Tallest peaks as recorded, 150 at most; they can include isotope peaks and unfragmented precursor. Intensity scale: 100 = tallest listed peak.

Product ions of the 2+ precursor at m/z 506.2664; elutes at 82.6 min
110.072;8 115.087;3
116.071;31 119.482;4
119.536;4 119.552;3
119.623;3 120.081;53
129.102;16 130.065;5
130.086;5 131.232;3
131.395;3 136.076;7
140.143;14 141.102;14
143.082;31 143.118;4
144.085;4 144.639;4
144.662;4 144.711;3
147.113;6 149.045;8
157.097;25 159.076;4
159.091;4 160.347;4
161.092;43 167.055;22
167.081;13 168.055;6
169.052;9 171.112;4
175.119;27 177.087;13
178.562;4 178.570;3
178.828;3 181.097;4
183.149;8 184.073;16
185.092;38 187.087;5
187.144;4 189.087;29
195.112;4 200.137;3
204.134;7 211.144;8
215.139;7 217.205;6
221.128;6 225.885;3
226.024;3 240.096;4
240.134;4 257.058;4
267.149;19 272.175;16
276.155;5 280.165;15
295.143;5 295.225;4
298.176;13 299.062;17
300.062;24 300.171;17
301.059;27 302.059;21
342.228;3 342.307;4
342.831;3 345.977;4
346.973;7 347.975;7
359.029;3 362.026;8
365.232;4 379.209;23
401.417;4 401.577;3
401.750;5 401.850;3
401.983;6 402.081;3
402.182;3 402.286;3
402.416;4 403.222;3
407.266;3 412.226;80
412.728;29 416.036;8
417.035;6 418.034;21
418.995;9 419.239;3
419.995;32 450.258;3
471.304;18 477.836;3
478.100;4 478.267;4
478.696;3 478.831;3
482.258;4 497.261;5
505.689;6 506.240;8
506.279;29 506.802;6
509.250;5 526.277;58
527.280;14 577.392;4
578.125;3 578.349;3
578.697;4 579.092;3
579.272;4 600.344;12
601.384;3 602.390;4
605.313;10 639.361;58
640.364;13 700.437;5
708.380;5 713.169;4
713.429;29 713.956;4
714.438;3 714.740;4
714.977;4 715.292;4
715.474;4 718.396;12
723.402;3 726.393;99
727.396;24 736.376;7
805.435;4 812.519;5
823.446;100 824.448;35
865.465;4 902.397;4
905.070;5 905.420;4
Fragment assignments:
175.119: y_1
379.209: y_3
526.277: y_4
639.361: y_5
726.393: y_6
823.446: y_7
412.226: y_7++
189.087: b_2
509.250: y_4-NH3
708.380: y_6-H2O
805.435: y_7-H2O
403.222: y_7-H2O++
161.092: a_2
497.261: precursor-H2O++
157.097: internal PS-CO
167.081: internal PS-H2O
185.092: internal PS
280.165: internal PSL-H2O
298.176: internal PSL
120.081: immonium F
412.728: y_7++ M+1
527.280: y_4 M+1
640.364: y_5 M+1
727.396: y_6 M+1
824.448: y_7 M+1
Peptide candidates:
* STPSLFGFR [0.99]
Precursor mass error: -0.3 ppm | Neutral mass: 1010.518 Da

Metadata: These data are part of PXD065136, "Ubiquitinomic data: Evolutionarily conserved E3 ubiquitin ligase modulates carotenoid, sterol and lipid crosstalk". The sample is from Phaffia rhodozyma. The sample: strain: CBS 6938; material: cells; time: 12 h culture; extract: K-ε-GG ubiquitin remnant peptide enrichment. Peptides were generated by digestion with trypsin. Fragmentation: HCD; instrument: Q Exactive HF-X.